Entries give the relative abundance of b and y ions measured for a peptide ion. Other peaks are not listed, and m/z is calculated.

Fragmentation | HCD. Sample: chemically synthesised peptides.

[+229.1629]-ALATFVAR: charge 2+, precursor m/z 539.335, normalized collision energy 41
<pre>
175.119	999 (y(1))
246.156	90 (y(2))
301.207	460 (b(1))
345.224	50 (y(3))
414.291	280 (b(2))
485.328	420 (b(3))
492.293	80 (y(4))
586.376	939 (b(4))
593.341	80 (y(5))
664.378	190 (y(6))
733.445	659 (b(5))
777.462	240 (y(7))
832.513	170 (b(6))
</pre>

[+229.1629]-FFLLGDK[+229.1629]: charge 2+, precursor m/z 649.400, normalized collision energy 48
<pre>
376.276	629 (y(1))
377.239	999 (b(1))
491.303	90 (y(2))
524.307	859 (b(2))
548.324	280 (y(3))
637.391	310 (b(3))
661.408	170 (y(4))
750.475	80 (b(4))
774.492	80 (y(5))
807.497	20 (b(5))
921.561	50 (y(6))
922.524	60 (b(6))
</pre>

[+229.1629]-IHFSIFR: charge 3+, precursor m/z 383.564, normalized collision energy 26
<pre>
175.119	160 (y(1))
240.660	430 (b(2)++)
314.194	110 (b(3)++)
322.187	130 (y(2))
335.190	50 (y(5)++)
343.254	519 (b(1))
357.710	240 (b(4)++)
403.719	60 (y(6)++)
435.271	290 (y(3))
480.313	999 (b(2))
522.303	919 (y(4))
669.372	360 (y(5))
</pre>

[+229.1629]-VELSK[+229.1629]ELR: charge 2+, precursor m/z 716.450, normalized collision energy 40
<pre>
175.119	999 (y(1))
288.203	669 (y(2))
329.239	460 (b(1))
417.246	40 (y(3))
458.281	460 (b(2))
487.813	160 (y(6)++)
508.331	90 (b(5)++)
552.335	50 (y(7)++)
571.365	170 (b(3))
572.853	320 (b(6)++)
629.395	190 (b(7)++)
658.397	170 (b(4))
774.503	70 (y(4))
861.536	170 (y(5))
974.620	340 (y(6))
1015.655	100 (b(5))
1103.662	549 (y(7))
1144.698	260 (b(6))
</pre>

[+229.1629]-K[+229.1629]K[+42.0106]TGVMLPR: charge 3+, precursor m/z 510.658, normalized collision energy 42
<pre>
175.119	400 (y(1))
272.172	260 (y(2))
294.218	50 (b(1)++)
379.270	100 (b(2)++)
385.256	80 (y(3))
429.794	130 (b(3)++)
458.305	539 (b(4)++)
507.839	999 (b(5)++)
516.296	130 (y(4))
573.359	579 (b(6)++)
587.428	30 (b(1))
629.901	130 (b(7)++)
672.386	180 (y(6))
773.434	110 (y(7))
915.603	30 (b(4))
943.539	150 (y(8))
1014.671	40 (b(5))
1145.712	30 (b(6))
</pre>

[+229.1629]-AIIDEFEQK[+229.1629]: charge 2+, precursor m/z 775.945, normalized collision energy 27
<pre>
301.207	490 (b(1))
376.276	380 (y(1))
414.291	619 (b(2))
504.334	460 (y(2))
527.375	380 (b(3))
633.377	190 (y(3))
642.402	999 (b(4))
771.445	330 (b(5))
780.445	310 (y(4))
909.488	789 (y(5))
918.513	140 (b(6))
1024.515	340 (y(6))
1047.556	260 (b(7))
1137.599	380 (y(7))
1175.615	120 (b(8))
1250.683	230 (y(8))
</pre>

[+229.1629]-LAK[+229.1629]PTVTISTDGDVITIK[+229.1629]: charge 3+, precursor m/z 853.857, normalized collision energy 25
<pre>
376.276	599 (y(1))
489.360	200 (y(2))
585.387	200 (b(7)++)
590.407	599 (y(3))
641.929	599 (b(8)++)
685.445	200 (b(9)++)
703.492	599 (y(4))
735.968	200 (b(10)++)
793.482	799 (b(11)++)
802.560	200 (y(5))
879.506	799 (b(13)++)
929.040	999 (b(14)++)
974.608	400 (y(7))
985.582	999 (b(15)++)
1036.106	200 (b(16)++)
1277.715	200 (y(10))
</pre>

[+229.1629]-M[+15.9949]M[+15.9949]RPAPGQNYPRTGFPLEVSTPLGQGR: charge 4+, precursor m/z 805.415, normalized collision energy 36
<pre>
175.119	154 (y(1))
232.140	38 (y(2))
314.182	307 (y(6)++)
340.675	38 (b(3)++)
360.199	19 (y(3))
364.706	58 (y(7)++)
377.206	19 (b(1))
417.220	211 (y(4))
530.305	135 (y(5))
604.664	19 (y(17)+++)
627.357	999 (y(6))
655.992	38 (b(15)+++)
704.339	19 (b(10)++)
726.038	19 (b(17)+++)
728.405	230 (y(7))
779.915	58 (y(15)++)
815.437	577 (y(8))
899.140	38 (y(25)+++)
906.492	77 (y(17)++)
914.505	327 (y(9))
945.485	96 (b(6))
983.485	19 (b(15)++)
988.023	19 (y(18)++)
1015.514	38 (b(26)+++)
1043.548	230 (y(10))
1045.045	19 (y(19)++)
1137.585	38 (y(21)++)
1153.075	19 (b(18)++)
1156.632	58 (y(11))
1186.111	135 (y(22)++)
1221.630	19 (y(23)++)
1253.685	115 (y(12))
1270.156	230 (y(24)++)
1457.775	19 (y(14))
</pre>

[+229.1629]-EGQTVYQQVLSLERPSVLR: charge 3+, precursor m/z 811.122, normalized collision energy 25
<pre>
175.119	669 (y(1))
359.213	250 (b(1))
364.232	999 (y(6)++)
416.234	60 (b(2))
544.293	120 (b(3))
571.356	240 (y(5))
645.341	70 (b(4))
744.409	390 (b(5))
844.478	110 (y(14)++)
894.012	80 (y(15)++)
907.472	140 (b(6))
931.004	240 (b(14)++)
944.536	80 (y(16)++)
1008.565	100 (y(17)++)
1035.531	70 (b(7))
1037.076	330 (y(18)++)
1072.581	130 (b(17)++)
1129.123	709 (b(18)++)
1704.901	130 (b(13))
</pre>

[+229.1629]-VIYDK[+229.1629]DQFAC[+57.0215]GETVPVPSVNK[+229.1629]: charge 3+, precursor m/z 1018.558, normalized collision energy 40
<pre>
329.239	330 (b(1))
376.276	230 (y(1))
387.240	80 (y(5)++)
442.323	170 (b(2))
490.319	330 (y(2))
539.339	20 (b(5)++)
589.387	160 (y(3))
596.853	380 (b(6)++)
605.386	70 (b(3))
660.882	170 (b(7)++)
676.419	160 (y(4))
720.413	390 (b(4))
734.416	160 (b(8)++)
769.935	120 (b(9)++)
773.472	999 (y(5))
849.950	90 (b(10)++)
872.540	60 (y(6))
878.461	90 (b(11)++)
942.982	220 (b(12)++)
969.593	360 (y(7))
993.506	110 (b(13)++)
1043.040	10 (b(14)++)
1068.661	20 (y(8))
1077.671	20 (b(5))
1091.566	10 (b(15)++)
1167.630	10 (y(17)++)
1169.709	20 (y(9))
1192.698	110 (b(6))
1282.677	20 (b(19)++)
1320.756	30 (b(7))
1467.825	30 (b(8))
1538.862	20 (b(9))
</pre>

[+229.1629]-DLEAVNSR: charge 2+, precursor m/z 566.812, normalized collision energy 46
<pre>
175.119	999 (y(1))
262.151	120 (y(2))
345.197	529 (b(1))
376.194	100 (y(3))
458.281	250 (b(2))
475.262	60 (y(4))
546.299	280 (y(5))
587.324	929 (b(3))
658.361	629 (b(4))
675.342	90 (y(6))
757.429	110 (b(5))
788.426	370 (y(7))
871.472	40 (b(6))
</pre>